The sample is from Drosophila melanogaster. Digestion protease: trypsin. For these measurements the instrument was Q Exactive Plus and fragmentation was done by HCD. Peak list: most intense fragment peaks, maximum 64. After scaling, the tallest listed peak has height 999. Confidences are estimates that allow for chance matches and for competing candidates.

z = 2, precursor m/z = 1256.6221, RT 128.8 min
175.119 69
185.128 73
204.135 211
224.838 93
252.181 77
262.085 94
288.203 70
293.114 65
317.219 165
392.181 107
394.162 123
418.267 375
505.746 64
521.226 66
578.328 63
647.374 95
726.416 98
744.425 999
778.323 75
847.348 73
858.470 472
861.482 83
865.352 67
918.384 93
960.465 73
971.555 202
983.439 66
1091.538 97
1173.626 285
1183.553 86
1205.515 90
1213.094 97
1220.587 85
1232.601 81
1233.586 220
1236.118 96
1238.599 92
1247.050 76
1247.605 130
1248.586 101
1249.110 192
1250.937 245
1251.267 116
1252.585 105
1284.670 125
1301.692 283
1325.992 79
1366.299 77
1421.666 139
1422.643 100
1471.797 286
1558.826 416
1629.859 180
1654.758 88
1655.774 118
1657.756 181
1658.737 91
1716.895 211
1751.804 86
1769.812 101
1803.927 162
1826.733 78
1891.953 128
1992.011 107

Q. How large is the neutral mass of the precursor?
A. That works out to 2511.230 Da: (m/z − 1.00728) × 2.

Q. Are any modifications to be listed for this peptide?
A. Yes. What should be reported: oxidation on W14.

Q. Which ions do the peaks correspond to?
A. 204.135 is y2, 293.114 is int(YE), 317.219 is y3, 392.181 is b3, 394.162 is int(YET), 418.267 is y4, 521.226 is b4, 647.374 is y6, 726.416 is y7-H2O, 744.425 is y7, 778.323 is b7-H2O, 858.470 is y8, 865.352 is b8-H2O, 971.555 is y9, 1173.626 is y10, 1247.605 is precursor-H2O++, 1284.670 is y11-NH3, 1301.692 is y11, 1471.797 is y13, 1558.826 is y14, 1629.859 is y15, 1654.758 is b15, 1655.774 is b15 isotope, 1716.895 is y16, 1803.927 is y17, 1992.011 is y19

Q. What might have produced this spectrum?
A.
#1 IDYETSSSASGLQW(+15.99)LNPTQTLGK, 90%